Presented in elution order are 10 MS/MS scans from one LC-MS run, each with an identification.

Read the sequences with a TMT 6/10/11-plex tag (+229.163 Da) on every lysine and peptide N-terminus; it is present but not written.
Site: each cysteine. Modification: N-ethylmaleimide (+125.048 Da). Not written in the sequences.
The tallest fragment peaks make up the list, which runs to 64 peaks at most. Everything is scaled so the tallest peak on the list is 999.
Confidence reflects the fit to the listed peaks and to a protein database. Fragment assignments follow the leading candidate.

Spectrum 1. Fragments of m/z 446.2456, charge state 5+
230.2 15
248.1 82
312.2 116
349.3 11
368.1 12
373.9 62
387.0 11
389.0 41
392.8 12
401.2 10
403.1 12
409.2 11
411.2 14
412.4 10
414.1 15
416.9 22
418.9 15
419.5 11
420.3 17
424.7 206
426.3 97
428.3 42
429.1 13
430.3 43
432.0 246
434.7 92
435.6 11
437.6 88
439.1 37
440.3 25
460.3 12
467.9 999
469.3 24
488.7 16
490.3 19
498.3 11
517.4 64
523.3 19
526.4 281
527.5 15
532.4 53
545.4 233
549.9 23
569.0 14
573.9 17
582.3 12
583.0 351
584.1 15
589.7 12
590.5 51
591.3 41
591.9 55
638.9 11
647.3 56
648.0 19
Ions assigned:
- y8^2, 467.9
- y9^2, 532.4
- b7^2, 469.3
- b9^2, 583.0
- b10^2, 647.3
- y4-17, 439.1
- b8^2 or y14^3, 526.4
Peptide: GDHLLATNLEPQRPSHGR (probable, 90%)
Calculated mass: 2226.1821 Da | Precursor mass error: +4.3 ppm | Taxon: Mus musculus

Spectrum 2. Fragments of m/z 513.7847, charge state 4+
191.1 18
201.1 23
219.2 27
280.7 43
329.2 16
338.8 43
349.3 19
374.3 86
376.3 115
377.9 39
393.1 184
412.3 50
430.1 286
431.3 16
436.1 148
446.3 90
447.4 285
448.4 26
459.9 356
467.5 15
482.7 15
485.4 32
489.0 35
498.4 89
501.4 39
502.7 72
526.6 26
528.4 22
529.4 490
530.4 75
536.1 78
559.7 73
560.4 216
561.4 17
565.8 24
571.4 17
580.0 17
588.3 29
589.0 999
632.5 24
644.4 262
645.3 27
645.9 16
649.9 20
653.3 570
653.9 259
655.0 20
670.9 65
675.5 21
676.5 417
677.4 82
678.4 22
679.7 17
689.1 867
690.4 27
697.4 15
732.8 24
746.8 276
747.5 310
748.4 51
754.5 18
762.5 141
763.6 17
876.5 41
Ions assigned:
- y1, 376.3
- y2, 447.4
- y3, 560.4
- y3^2, 280.7
- y5^2, 377.9
- y6^2, 446.3
- y8^2, 589.0
- y8^3, 393.1
- y9^2, 653.3
- y9^3, 436.1
- y10^2, 689.1
- y10^3, 459.9
- y11^2, 762.5
- b1, 329.2
- b3, 529.4
- b4, 676.5
- b5, 747.5
- b6, 876.5
- b9^2, 649.9
- b11^2, 746.8
- b11^3, 498.4
- y9-18^2, 644.4
- b2-18, 412.3
- a3, 501.4
- b5^2 or y7^3, 374.3
- y2 isotope, 448.4
- b3 isotope, 530.4
- y3 isotope, 561.4
- b4 isotope, 677.4
- b5 isotope, 748.4
Peptide: VTVFAEGCHGHLAK (secure, 99%)
Calculated mass: 2051.1028 Da | Precursor mass error: +3.3 ppm | Taxon: Mus musculus

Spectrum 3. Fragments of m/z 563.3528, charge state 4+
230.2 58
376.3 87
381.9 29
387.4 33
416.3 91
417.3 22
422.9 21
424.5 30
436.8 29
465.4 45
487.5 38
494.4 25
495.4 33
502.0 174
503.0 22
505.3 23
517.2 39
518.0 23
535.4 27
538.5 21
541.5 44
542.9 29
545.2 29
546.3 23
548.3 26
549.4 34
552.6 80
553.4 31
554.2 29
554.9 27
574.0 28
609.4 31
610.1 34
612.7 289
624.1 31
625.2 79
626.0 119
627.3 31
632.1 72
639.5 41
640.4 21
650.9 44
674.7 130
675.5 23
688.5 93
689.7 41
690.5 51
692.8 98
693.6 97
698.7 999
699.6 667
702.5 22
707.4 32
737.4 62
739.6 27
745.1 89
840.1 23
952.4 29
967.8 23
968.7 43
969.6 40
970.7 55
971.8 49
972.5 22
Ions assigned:
- y1, 376.3
- y5^2, 574.0
- y6^2, 639.5
- y8^2, 739.6
- y9^3, 612.7
- b2, 416.3
- b6^2, 552.6
- b10^3, 626.0
- b2 isotope, 417.3
Peptide: ADKVTMLWNKK (secure, 99%)
Calculated mass: 2249.3741 Da | Precursor mass error: +3.5 ppm | Taxon: Mus musculus

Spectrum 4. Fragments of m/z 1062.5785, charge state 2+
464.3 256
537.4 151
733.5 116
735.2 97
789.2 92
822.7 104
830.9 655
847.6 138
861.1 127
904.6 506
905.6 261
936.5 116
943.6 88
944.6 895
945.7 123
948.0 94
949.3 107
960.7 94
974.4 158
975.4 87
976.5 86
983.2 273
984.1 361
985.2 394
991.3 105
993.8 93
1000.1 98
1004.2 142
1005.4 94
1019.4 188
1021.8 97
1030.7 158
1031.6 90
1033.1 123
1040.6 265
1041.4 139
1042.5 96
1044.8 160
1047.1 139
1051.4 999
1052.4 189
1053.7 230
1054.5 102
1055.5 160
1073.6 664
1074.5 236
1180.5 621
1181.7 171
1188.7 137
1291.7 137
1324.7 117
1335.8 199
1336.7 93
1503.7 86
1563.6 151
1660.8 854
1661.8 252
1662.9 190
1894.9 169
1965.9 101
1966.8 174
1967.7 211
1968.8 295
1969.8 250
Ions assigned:
- y2, 733.5
- y3, 847.6
- y4, 944.6
- y5, 1073.6
- y5^2, 537.4
- y6, 1188.7
- y7, 1335.8
- y9, 1660.8
- y9^2, 830.9
- y10^2, 904.6
- b2, 464.3
- b4, 789.2
- b5, 936.5
- b6, 1051.4
- b7, 1180.5
- p-18^2, 1053.7
- y4 isotope, 945.7
- b6 isotope, 1052.4
- y5 isotope, 1074.5
- b7 isotope, 1181.7
- y7 isotope, 1336.7
- y9 isotope, 1661.8
Peptide: SFPCFDEPNKK (secure, 99%)
Calculated mass: 2123.1330 Da | Precursor mass error: +4.4 ppm | Taxon: Mus musculus

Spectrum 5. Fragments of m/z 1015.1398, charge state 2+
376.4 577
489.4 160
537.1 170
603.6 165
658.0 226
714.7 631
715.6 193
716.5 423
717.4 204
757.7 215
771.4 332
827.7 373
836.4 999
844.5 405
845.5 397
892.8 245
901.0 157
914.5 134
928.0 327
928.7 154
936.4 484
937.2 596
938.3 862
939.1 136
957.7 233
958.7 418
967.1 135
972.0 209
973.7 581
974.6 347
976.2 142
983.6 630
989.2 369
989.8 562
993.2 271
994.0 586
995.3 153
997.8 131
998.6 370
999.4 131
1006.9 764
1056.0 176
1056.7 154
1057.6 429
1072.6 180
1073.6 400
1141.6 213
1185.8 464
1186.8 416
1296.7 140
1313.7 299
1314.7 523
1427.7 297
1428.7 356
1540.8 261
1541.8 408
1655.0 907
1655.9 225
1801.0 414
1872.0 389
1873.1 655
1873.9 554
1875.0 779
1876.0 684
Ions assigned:
- y1, 376.4
- y2, 489.4
- y6, 957.7
- y7, 1056.7
- y8, 1185.8
- y10^2, 836.4
- b4, 973.7
- b5, 1072.6
- b5^2, 537.1
- b9, 1540.8
- y4 or b2, 716.5
- b3 or y5, 844.5
- y9 or b7, 1313.7
- b4 isotope, 974.6
- y8 isotope, 1186.8
Peptide: EKQEVLQNLLK (secure, 99%)
Calculated mass: 2028.2552 Da | Precursor mass error: +4.9 ppm | Taxon: Mus musculus

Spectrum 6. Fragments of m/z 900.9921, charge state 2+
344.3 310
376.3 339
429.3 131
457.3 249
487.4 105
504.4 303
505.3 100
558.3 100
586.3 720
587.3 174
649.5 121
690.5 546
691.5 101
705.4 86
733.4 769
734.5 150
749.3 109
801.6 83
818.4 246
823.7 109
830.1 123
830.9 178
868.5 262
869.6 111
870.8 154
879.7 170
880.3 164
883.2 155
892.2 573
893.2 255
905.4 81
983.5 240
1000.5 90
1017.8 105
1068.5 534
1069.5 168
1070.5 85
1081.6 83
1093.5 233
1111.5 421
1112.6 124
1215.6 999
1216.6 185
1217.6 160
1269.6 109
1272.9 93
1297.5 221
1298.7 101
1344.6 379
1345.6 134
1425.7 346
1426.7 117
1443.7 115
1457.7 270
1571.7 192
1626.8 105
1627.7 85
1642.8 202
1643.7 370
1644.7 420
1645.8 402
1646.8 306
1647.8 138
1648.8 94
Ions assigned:
- y1, 376.3
- y2, 504.4
- y3, 690.5
- y4, 818.4
- y5, 905.4
- y6, 1068.5
- y7, 1215.6
- y8, 1344.6
- y9, 1457.7
- b1, 344.3
- b2, 457.3
- b3, 586.3
- b4, 733.4
- b6, 983.5
- b7, 1111.5
- b8, 1297.5
- b9, 1425.7
- b7-18, 1093.5
- a2, 429.3
- a3, 558.3
- a4, 705.4
- a5, 868.5
- p-18^2, 892.2
- y2 isotope, 505.3
- b3 isotope, 587.3
- y3 isotope, 691.5
- b4 isotope, 734.5
- y6 isotope, 1069.5
- b7 isotope, 1112.6
- y7 isotope, 1216.6
- b8 isotope, 1298.7
- y8 isotope, 1345.6
- b9 isotope, 1426.7
Peptide: NLEFYSQWQK (secure, 99%)
Calculated mass: 1799.9612 Da | Precursor mass error: +4.7 ppm | Taxon: Mus musculus

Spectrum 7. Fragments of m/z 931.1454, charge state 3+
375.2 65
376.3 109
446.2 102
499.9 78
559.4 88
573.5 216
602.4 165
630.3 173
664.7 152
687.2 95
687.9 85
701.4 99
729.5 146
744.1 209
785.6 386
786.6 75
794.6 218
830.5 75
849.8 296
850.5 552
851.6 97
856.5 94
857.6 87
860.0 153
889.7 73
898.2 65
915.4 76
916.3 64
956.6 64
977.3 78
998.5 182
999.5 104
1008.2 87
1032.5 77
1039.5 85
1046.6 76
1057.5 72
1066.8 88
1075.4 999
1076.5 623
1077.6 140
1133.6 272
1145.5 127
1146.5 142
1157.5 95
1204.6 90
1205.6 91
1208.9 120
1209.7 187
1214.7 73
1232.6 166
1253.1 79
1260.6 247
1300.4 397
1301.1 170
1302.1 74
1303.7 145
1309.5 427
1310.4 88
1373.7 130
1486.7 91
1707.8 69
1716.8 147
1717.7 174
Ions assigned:
- y3, 375.2
- y4, 446.2
- y11, 1075.4
- y12, 1204.6
- b7, 856.5
- b9, 998.5
- b9^2, 499.9
- b10, 1145.5
- b10^2, 573.5
- b11, 1373.7
- b12, 1486.7
- b12^2, 744.1
- b13^2, 794.6
- b14, 1716.8
- b19^2, 1066.8
- b22^2, 1208.9
- b24^2, 1309.5
- b13-18^2, 785.6
- b14-18^2, 849.8
- b24-18^2, 1300.4
- b9 isotope, 999.5
- y11 isotope, 1076.5
- b14 isotope, 1717.7
Peptide: VASGQALAAFCLTEPSSGSDVASIR (probable, 90%)
Calculated mass: 2790.4061 Da | Precursor mass error: +3.0 ppm | Taxon: Mus musculus

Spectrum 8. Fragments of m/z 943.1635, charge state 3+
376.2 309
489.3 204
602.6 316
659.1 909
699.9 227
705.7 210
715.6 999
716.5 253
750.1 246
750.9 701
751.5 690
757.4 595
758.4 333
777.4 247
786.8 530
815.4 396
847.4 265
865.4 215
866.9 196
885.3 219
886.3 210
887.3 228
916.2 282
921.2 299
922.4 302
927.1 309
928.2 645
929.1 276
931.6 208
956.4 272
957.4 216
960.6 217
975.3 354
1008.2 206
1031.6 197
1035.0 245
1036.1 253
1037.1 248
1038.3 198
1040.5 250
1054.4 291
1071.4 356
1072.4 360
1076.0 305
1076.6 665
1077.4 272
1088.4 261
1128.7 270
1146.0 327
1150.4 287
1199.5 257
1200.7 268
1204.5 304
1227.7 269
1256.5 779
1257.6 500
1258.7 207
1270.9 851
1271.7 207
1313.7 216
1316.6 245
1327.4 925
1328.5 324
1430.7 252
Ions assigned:
- y5, 757.4
- y6, 885.3
- y7, 956.4
- y8, 1071.4
- y9, 1199.5
- y10, 1256.5
- y12^2, 699.9
- b6, 847.4
- b7, 960.6
- b8, 1031.6
- b9, 1088.4
- b11, 1316.6
- b12^2, 715.6
- b13^2, 750.9
- b14^2, 786.8
- b15^2, 815.4
- b19^2, 1036.1
- b20^2, 1150.4
- b22^2, 1270.9
- y8-17, 1054.4
- b14-18^2, 777.4
- y11 or b23^2, 1327.4
- y5 isotope, 758.4
- y10 isotope, 1257.6
Peptide: ATM(+15.99)NLALAGDILAAGQDAQCQLLR (secure, 99%)
Calculated mass: 2826.4571 Da | Precursor mass error: +4.1 ppm | Taxon: Mus musculus

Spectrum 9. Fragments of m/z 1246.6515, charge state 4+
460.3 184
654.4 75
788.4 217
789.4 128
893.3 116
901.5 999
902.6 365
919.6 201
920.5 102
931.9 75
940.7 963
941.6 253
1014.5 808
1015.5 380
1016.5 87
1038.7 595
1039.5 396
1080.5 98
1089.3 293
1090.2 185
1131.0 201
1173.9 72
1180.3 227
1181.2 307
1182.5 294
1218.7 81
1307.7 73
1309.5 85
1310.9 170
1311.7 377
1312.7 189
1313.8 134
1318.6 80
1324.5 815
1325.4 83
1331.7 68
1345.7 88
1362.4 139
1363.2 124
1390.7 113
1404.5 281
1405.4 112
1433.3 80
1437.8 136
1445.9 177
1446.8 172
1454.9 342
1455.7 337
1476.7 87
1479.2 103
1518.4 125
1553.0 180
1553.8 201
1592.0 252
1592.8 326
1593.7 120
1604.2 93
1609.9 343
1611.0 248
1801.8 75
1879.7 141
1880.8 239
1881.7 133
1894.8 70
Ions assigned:
- y4, 919.6
- y4^2, 460.3
- y7, 1307.7
- y7^2, 654.4
- y12, 1879.7
- y12^2, 940.7
- y14^2, 1038.7
- y15^2, 1089.3
- y21^2, 1479.2
- y23^2, 1592.0
- y25^3, 1218.7
- y28^3, 1324.5
- b5, 788.4
- b7, 1014.5
- b10, 1331.7
- b12, 1801.8
- b16^2, 1131.0
- b17^2, 1180.3
- b20^2, 1404.5
- b21^2, 1454.9
- b23^2, 1553.0
- b21-18^2, 1445.9
- b6 or b12^2, 901.5
- b24-18^2 or b24-17^2, 1592.8
- b5 isotope, 789.4
- y4 isotope, 920.5
- b7 isotope, 1015.5
Peptide: NSNENLLPGYLKPETMVMMWTPVPNTEMSWDKEGK (probable, 90%)
Calculated mass: 4982.5502 Da | Precursor mass error: +5.4 ppm | Taxon: Mus musculus

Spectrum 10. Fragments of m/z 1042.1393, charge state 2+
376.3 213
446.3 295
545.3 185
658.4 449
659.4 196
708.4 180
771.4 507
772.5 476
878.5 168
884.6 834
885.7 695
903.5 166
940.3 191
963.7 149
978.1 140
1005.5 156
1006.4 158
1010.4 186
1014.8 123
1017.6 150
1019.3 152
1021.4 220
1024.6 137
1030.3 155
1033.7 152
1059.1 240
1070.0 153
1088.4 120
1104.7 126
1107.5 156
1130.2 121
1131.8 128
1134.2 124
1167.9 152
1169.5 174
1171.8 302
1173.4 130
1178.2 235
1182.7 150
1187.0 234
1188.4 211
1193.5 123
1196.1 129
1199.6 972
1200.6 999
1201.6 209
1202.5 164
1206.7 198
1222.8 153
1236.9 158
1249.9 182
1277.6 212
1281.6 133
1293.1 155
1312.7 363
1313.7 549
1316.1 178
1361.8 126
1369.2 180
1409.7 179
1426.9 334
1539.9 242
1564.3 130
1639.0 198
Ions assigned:
- y1, 376.3
- y8, 1199.6
- y9, 1312.7
- b2, 446.3
- b3, 545.3
- b4, 658.4
- b5, 771.4
- b6, 884.6
- b4 isotope, 659.4
Peptide: TDVLILPEAVQWIK (probable, 90%)
Calculated mass: 2082.2495 Da | Precursor mass error: +7.0 ppm | Taxon: Mus musculus

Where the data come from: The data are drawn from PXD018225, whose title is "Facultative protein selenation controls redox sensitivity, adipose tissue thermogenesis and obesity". The sample derives from Mus musculus. Tissue homogenized with TCEP and iodoacetamide or NEM alkylation, LysC/trypsin digestion, C18 SPE; nanoLC C18 180 min gradient, data-dependent MS/MS on Orbitrap (Fusion/Velos), some experiments with TMT SPS-MS3 quantitation. Proteins were digested with trypsin. Spectra were acquired by CID fragmentation; the instrument was LTQ Orbitrap Velos. The fragment scans are low resolution (about ±0.5 m/z).